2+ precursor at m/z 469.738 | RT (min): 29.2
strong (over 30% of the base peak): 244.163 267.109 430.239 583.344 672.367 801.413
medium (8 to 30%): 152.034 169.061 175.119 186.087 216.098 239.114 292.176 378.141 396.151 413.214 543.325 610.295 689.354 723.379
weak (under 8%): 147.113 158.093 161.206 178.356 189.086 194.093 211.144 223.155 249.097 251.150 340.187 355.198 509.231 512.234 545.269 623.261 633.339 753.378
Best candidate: HEELPGTR (prob. 99%)
Modified residues: none
Formula: C39H63N13O14
Matched intensity: 53%
Bonds covered: 5 of 7
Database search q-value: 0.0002
Neutral mass: 937.461 Da
Order not shown by the fragments: P5-T7
Marked peaks: 158.093: y1-NH3, 175.119: y1, 211.144: internal LP, 239.114: a2, 249.097: b2-H2O, 267.109: b2, 340.187: internal ELP, 378.141: b3-H2O, 396.151: b3, 413.214: y4-NH3, 430.239: y4, 509.231: b4, 543.325: y5, 672.367: y6, 801.413: y7

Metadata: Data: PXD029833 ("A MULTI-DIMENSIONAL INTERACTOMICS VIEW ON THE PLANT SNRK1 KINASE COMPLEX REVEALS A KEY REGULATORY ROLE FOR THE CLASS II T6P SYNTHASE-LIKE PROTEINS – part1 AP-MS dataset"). The biological material was derived from Arabidopsis thaliana. The study maps the protein interaction landscape of the plant SnRK1 kinase complex in Arabidopsis. This part holds affinity purification–mass spectrometry runs of GSrhino-tagged SnRK1 subunits and interactors, expressed in cell cultures or seedlings, with some experiments using DSP cross-linking or digitonin. Proteolytic enzyme: trypsin.